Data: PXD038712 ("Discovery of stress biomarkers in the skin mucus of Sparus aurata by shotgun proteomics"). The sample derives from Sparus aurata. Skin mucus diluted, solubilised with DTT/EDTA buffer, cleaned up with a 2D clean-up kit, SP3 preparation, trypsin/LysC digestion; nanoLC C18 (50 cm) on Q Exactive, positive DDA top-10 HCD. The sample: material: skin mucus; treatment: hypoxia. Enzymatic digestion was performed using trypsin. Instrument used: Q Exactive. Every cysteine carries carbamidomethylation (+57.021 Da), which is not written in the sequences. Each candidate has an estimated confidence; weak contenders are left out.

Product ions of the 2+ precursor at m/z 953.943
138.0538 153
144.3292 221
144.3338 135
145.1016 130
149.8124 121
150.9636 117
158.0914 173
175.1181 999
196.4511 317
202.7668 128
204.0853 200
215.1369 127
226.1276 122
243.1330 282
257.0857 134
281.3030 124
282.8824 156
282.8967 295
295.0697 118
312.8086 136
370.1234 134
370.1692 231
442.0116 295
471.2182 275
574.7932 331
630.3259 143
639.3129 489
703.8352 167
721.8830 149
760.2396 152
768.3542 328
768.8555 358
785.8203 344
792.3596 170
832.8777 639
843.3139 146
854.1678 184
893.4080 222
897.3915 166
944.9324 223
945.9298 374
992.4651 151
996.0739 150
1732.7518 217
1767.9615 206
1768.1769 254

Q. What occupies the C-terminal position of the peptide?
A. The residue is arginine (R).

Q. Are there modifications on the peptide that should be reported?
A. No, none to report.

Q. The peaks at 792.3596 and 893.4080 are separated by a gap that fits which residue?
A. They sit 101.0484 apart, and that matches threonine (T) (residue mass 101.0477).

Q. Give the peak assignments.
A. 175.1181 (y1) | 792.3596 (y6) | 893.4080 (y7) | 992.4651 (y8) | 574.7932 (y9²⁺) | 639.3129 (y10²⁺) | 703.8352 (y11²⁺) | 768.3542 (y12²⁺) | 832.8777 (y13²⁺) | 897.3915 (y14²⁺) | 243.1330 (b2) | 1732.7518 (b14) | 158.0914 (y1-NH3) | 215.1369 (a2) | 944.9324 (precursor-H2O²⁺) | 768.8555 (y12²⁺ 13C)

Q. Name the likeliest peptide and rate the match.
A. LEEEEERVTQMQTER
Est. probability: 0.99

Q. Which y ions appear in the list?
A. y1, y6, y7, y8, y9, y10, y11, y12, y13 and y14.